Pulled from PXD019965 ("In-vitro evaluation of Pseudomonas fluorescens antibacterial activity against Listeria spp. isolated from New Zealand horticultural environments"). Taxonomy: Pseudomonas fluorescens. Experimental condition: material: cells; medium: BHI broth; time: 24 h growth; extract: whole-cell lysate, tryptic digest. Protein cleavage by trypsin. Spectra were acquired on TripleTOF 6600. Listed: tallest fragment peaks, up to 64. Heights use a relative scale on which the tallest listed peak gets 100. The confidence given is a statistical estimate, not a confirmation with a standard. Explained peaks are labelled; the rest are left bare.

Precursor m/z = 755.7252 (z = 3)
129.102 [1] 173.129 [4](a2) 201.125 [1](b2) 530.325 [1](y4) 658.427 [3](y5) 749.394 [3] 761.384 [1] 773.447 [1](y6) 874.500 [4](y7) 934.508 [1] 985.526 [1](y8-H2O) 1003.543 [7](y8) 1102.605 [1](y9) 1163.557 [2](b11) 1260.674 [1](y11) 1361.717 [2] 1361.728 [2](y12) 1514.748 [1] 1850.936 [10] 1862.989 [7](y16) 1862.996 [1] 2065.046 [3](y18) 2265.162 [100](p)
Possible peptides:
1. SISDPKFETGTVETDKELLR, 0.99
PTMs: none; Calculated monoisotopic mass: 2264.1536 Da; Error: +0.1 ppm; Explained intensity: 87%; Bond coverage: 10 of 19; Observed mass: 2264.154 Da; Order taken from the database: S1-I2, S3-D4, P5-E8, G10-T11, E17-R20